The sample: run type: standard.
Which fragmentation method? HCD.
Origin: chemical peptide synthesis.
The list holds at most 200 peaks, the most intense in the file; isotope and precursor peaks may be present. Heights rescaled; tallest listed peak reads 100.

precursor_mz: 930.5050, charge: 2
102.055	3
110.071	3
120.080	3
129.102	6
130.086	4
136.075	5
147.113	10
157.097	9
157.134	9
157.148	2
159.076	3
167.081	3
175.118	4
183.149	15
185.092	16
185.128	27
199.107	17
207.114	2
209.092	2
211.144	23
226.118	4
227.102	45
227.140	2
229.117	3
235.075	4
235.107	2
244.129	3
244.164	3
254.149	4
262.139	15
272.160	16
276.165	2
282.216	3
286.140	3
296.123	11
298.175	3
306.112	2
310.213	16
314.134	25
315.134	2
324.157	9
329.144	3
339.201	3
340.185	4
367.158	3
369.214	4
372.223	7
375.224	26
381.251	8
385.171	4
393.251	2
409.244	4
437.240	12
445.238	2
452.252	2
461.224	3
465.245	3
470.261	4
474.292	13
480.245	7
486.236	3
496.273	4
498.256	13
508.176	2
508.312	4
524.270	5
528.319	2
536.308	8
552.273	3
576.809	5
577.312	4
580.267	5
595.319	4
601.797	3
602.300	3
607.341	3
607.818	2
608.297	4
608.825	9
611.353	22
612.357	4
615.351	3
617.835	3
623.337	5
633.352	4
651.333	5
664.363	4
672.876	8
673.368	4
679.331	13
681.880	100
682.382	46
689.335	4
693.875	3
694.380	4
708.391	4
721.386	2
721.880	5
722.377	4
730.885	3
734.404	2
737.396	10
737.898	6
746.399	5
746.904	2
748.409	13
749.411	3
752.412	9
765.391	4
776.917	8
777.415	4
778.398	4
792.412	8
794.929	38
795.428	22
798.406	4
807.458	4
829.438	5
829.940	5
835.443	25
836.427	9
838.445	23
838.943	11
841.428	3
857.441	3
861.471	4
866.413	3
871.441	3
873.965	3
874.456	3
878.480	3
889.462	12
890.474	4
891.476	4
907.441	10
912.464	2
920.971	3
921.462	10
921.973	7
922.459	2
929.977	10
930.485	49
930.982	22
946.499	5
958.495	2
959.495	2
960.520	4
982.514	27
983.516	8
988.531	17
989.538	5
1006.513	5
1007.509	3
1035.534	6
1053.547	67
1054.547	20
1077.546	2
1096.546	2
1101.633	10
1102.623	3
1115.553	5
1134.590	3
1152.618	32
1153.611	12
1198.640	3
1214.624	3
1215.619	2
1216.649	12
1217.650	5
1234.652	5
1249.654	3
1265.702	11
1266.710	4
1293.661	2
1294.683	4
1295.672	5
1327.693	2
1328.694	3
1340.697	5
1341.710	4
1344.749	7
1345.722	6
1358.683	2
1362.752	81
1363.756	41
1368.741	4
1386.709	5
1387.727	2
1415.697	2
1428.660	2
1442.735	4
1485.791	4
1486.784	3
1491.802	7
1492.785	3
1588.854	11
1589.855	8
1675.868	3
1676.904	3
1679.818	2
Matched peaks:
147.113 → y1
262.139 → y2
375.224 → y3
474.292 → y4
611.353 → y5
748.409 → y6
835.443 → y7
982.514 → y8
1053.547 → y9
1152.618 → y10
576.809 → y10(2+)
1265.702 → y11
633.352 → y11(2+)
1362.752 → y12
681.880 → y12(2+)
1491.802 → y13
746.399 → y13(2+)
1588.854 → y14
794.929 → y14(2+)
1675.868 → y15
838.445 → y15(2+)
873.965 → y16(2+)
185.128 → b2
272.160 → b3
369.214 → b4
498.256 → b5
708.391 → b7
807.458 → b8
1249.654 → b12
1386.709 → b13
1485.791 → b14
857.441 → b16(2+)
129.102 → y1-18
130.086 → y1-17
244.129 → y2-18
1035.534 → y9-18
1344.749 → y12-18
1345.722 → y12-17
672.876 → y12-18(2+)
673.368 → y12-17(2+)
737.396 → y13-18(2+)
829.438 → y15-18(2+)
254.149 → b3-18
480.245 → b5-18
157.134 → a2
244.164 → a3
470.261 → a5
157.097 → internal SP-28
159.076 → internal AS
167.081 → internal SP-18
183.149 → internal PL-28
185.092 → internal SP
199.107 → internal PE-28
207.114 → internal FS-28
209.092 → internal PE-18
211.144 → internal PL
227.102 → internal PE
229.117 → internal LD
235.107 → internal FS
296.123 → internal SPE-18
310.213 → internal PLV
314.134 → internal SPE
324.157 → internal PEP
340.185 → internal EPL
381.251 → internal PLVA
385.171 → internal ASPE
437.240 → internal PEPL
461.224 → internal SHHV
465.245 → internal HVLD
528.319 → internal PLVAF
536.308 → internal PEPLV
607.341 → internal PEPLVA
615.351 → internal PLVAFS
102.055 → imm. E
110.071 → imm. H
120.080 → imm. F
315.134 → internal SPE M+1
577.312 → y10(2+) M+1
612.357 → y5 M+1
682.382 → y12(2+) M+1
737.898 → y13-18(2+) M+1
746.904 → y13(2+) M+1
749.411 → y6 M+1
795.428 → y14(2+) M+1
829.940 → y15-18(2+) M+1
838.943 → y15(2+) M+1
983.516 → y8 M+1
1054.547 → y9 M+1
1266.710 → y11 M+1
1363.756 → y12 M+1
1486.784 → b14 M+1
1589.855 → y14 M+1
Best candidate: LASPEPLVAFSHHVLDK, probability 0.99
Mods: none
Formula: C86H134N22O24
Matched intensity: 69%
Backbone bonds with an ion: 16 of 16
Neutral mass: 1858.995 Da